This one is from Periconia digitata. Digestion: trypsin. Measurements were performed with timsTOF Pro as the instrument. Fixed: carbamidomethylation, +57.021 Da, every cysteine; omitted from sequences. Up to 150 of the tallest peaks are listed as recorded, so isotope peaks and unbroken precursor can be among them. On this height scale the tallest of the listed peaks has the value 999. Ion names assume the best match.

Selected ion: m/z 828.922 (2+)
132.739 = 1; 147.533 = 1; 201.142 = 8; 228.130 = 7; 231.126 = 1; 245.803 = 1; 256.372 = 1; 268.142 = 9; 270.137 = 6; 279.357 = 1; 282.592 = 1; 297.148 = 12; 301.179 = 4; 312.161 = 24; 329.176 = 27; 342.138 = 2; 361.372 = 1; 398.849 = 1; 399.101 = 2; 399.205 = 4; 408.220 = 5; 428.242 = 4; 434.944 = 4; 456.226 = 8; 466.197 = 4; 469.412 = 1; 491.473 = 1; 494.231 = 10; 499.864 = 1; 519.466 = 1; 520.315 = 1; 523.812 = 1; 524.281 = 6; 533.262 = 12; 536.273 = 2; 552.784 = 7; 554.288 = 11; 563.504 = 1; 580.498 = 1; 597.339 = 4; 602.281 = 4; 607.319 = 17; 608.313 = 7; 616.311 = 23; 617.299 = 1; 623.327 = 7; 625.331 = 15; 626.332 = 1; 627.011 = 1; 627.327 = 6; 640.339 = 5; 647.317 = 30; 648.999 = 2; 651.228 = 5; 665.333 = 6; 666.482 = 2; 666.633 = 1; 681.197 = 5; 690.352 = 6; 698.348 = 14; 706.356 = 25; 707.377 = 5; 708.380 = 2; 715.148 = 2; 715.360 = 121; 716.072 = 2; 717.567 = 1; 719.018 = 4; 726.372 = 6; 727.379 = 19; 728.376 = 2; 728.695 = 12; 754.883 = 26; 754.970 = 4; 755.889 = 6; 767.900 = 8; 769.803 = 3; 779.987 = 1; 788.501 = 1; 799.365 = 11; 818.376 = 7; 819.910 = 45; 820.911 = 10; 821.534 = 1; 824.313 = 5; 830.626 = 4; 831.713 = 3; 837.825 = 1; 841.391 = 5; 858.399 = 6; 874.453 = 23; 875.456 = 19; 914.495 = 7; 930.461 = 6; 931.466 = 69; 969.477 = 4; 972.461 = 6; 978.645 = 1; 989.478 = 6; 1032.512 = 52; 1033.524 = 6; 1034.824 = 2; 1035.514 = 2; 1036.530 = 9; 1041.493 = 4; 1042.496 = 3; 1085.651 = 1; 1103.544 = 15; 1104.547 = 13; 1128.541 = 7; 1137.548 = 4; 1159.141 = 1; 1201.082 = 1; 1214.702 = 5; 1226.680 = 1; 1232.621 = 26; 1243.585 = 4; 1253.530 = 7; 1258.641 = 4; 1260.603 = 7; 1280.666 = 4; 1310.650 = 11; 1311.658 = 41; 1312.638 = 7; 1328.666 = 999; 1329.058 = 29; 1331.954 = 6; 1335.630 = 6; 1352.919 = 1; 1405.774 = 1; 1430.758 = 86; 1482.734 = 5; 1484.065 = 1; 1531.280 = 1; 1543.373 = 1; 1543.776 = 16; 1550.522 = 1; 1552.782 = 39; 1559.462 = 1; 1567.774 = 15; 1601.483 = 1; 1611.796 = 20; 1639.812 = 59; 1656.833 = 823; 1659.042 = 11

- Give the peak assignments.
  y3 +HSR 399.21
y5 +QI 640.34
y6 +S 727.38
y7 +F 874.45
y8 +G 931.47
y9 +T 1032.51
y10 +A 1103.54
y11^2+ +Q 616.31
y12 +P 1328.67
y13^2+ +T 715.36
b2 +NL 228.13
b3 +T 329.18
b5 +PQ 554.29
b6 +A 625.33
b7 +T 726.37
b9 +GF 930.46
b12 +SQI 1258.64
b13^2+ +H 698.35
b14 +S 1482.73
y5-NH3 623.33
y12-H2O 1310.65
y12-NH3 1311.66
y13-H2O^2+ 706.36
b3-NH3 312.16
b4-H2O 408.22
b5-H2O 536.27
b6-H2O 607.32
b11-NH3 1128.54
a3 301.18
prec-H2O^2+ 819.91
prec 1656.83
b6 M+1 626.33
y6 M+1 728.38
y7 M+1 875.46
y9 M+1 1033.52
y10 M+1 1104.55

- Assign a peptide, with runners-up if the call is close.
  1) NLTPQATGFSQIHSR - 99%